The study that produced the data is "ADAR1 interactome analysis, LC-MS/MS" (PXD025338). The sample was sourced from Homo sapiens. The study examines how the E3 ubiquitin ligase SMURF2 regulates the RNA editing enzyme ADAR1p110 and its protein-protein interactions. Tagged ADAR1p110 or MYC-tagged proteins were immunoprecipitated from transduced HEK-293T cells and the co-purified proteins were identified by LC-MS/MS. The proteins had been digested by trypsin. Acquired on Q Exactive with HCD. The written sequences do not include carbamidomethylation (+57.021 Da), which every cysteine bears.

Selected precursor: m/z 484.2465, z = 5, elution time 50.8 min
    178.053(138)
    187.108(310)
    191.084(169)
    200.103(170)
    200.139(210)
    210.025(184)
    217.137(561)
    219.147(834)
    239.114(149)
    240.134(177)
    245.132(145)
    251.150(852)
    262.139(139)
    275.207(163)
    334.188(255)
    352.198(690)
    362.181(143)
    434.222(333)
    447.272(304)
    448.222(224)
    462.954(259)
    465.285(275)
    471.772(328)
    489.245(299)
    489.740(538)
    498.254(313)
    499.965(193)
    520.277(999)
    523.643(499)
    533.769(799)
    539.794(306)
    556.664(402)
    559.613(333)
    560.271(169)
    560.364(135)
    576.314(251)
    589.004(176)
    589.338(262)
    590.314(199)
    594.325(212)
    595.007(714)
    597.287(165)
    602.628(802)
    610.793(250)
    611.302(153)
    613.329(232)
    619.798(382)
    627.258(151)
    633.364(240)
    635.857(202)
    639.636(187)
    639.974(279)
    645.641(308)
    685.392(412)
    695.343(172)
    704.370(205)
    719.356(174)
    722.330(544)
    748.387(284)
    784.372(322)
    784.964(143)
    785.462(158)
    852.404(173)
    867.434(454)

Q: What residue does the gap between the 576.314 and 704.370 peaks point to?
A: The difference is 128.056, which corresponds to glutamine (Q), residue mass 128.059.

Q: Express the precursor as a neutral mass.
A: The m/z less the proton mass (1.00728), all multiplied by 5, is 2416.196 Da.

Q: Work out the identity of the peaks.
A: 251.150 b2; 262.139 y2; 334.188 b3-H2O; 352.198 b3; 362.181 b6++; 434.222 y6++; 447.272 b4-H2O; 448.222 y3; 465.285 b4; 489.245 y7-H2O++; 489.740 y7-NH3++; 498.254 y7++; 533.769 y8++; 576.314 y4; 590.314 y9++; 594.325 b5; 610.793 b10-H2O++; 619.798 b10++; 704.370 y5; 719.356 y11++; 852.404 b7; 867.434 y6

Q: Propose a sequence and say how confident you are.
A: LHTLEEEKEELAQYQKWDK
How sure: 99%

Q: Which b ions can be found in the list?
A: b2, b3, b4, b5, b6, b7 and b10.

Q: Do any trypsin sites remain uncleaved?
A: The enzyme failed to cut after K8 and K16, giving a count of 2.

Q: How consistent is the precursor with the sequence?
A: m/z (calc) = 484.2455; error = +2.1 ppm.